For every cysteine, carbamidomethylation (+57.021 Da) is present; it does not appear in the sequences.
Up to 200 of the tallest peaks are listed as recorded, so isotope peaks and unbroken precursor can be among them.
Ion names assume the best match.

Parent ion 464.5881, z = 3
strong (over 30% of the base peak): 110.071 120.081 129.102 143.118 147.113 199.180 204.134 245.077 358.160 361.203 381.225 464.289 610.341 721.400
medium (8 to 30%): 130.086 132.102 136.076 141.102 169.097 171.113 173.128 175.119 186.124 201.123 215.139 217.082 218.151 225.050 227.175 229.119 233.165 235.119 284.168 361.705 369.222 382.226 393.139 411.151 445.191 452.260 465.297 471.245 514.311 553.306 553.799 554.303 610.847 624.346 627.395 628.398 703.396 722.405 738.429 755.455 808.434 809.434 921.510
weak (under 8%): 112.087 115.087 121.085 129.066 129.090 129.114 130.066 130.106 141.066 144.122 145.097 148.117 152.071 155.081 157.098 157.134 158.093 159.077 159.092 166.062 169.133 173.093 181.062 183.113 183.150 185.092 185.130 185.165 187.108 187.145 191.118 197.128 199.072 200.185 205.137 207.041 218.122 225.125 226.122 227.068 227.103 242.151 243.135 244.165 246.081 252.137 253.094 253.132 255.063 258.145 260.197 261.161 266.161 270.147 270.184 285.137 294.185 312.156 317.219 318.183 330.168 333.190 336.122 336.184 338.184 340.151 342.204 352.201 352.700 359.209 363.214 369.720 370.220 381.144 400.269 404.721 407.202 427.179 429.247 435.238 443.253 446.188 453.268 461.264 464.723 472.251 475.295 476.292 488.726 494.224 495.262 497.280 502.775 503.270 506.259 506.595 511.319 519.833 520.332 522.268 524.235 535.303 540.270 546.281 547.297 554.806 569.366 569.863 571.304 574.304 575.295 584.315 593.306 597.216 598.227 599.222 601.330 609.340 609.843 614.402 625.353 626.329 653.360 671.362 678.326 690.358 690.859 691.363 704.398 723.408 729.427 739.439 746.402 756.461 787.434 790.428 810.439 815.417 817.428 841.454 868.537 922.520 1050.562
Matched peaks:
* 147.113 = y1
* 284.168 = y2
* 381.225 = y3
* 191.118 = y3++
* 452.260 = y4
* 553.306 = y5
* 624.346 = y6
* 721.400 = y7
* 361.203 = y7++
* 808.434 = y8
* 404.721 = y8++
* 921.510 = y9
* 461.264 = y9++
* 1050.562 = y10
* 227.175 = b2
* 342.204 = b3
* 471.245 = b4
* 671.362 = b6
* 129.102 = y1-H2O
* 130.086 = y1-NH3
* 266.161 = y2-H2O
* 363.214 = y3-H2O
* 435.238 = y4-NH3
* 218.122 = y4-NH3++
* 535.303 = y5-H2O
* 703.396 = y7-H2O
* 352.201 = y7-H2O++
* 790.428 = y8-H2O
* 653.360 = b6-H2O
* 199.180 = a2
* 443.253 = a4
* 312.156 = int. ELS-H2O
* 330.168 = int. ELS
* 340.151 = int. LDE-H2O
* 358.160 = int. LDE
* 407.202 = int. TAPH
* 445.191 = int. DELS
* 575.295 = int. PATAPH
* 110.071 = Imm-H
* 148.117 = y1 13C
* 200.185 = a2 13C
* 352.700 = y7-H2O++ 13C
* 361.705 = y7++ 13C
* 382.226 = y3 13C
* 453.268 = y4 13C
* 472.251 = b4 13C
* 625.353 = y6 13C
* 704.398 = y7-H2O 13C
* 722.405 = y7 13C
* 723.408 = y7 13C2
* 809.434 = y8 13C
* 810.439 = y8 13C2
* 922.520 = y9 13C
Candidates, best first:
#1 LLDELSPATAPHK 0.99
PTMs: none
Theoretical neutral mass: 1390.7456 Da
Bonds covered: 11 of 12
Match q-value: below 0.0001
Source protein: Ferrochelatase, mitochondrial (Fech, P22315)
Location: 145-157
Species: Mus musculus

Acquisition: Species in the dataset: Homo sapiens and Mus musculus. The study asks what sacsin, the protein lost in the neurodegenerative ataxia ARSACS, does in neurons. Endogenous sacsin was immunoprecipitated from SH-SY5Y cells differentiated into neurons, with SACS knockout cells as the negative control, to find its interactors. Label-free proteomics compared cerebella of 5-month-old Sacs knockout and wild-type mice (3 each, each injected twice). Sample conditions: strain: C57BL/6; material: cerebellum; genotype: wild type; extract: whole tissue lysate (8 M urea); method: Orbitrap Exploris 480. Digestion protease: trypsin. Fragmented using HCD.